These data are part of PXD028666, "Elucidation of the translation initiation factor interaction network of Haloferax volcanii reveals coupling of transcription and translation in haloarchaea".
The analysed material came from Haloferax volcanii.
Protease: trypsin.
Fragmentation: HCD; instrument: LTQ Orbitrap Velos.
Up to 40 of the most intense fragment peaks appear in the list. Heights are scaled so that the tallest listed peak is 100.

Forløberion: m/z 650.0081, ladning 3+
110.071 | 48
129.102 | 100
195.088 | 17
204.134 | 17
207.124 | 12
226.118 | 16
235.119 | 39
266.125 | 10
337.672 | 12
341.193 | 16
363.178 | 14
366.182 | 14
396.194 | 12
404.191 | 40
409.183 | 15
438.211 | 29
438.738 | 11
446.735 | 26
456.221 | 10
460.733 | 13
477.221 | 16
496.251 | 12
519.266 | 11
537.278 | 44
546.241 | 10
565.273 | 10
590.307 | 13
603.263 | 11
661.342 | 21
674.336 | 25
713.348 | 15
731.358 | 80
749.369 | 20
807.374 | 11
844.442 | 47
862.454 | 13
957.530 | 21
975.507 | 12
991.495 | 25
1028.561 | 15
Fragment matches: no assignments
Best candidate: no peptide assigned
Measured neutral mass: 1947.002 Da